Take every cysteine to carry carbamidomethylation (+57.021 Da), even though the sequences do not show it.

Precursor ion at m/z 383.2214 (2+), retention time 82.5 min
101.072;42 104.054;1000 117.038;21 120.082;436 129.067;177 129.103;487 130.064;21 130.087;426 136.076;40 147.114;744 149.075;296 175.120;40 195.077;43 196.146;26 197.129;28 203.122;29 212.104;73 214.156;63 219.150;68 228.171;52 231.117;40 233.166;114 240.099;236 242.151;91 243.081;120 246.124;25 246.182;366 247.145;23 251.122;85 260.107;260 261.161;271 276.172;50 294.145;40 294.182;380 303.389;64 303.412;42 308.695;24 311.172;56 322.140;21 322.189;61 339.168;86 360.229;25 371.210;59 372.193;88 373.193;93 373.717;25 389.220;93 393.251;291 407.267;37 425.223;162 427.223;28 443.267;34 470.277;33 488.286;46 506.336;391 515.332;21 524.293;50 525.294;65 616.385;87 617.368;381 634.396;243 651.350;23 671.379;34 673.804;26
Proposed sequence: GMALVFK
Match confidence: moderate
Other contenders: MGALVFK - very low
Identified fragments (first sequence): 104.054 is imm M, 120.082 is imm F, 129.103 is y_1-H2O+, 130.087 is y_1-NH3+, 147.114 is y_1+, 219.150 is internal VF-CO, 247.145 is internal VF, 260.107 is b_3+, 276.172 is y_2-H2O+, 294.182 is y_2+, 360.229 is internal LVF, 373.193 is b_4+, 393.251 is y_3+, 506.336 is y_4+

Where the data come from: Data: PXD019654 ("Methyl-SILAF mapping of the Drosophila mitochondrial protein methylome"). The biological material was derived from Drosophila melanogaster. The digestion used trypsin. These are HCD spectra.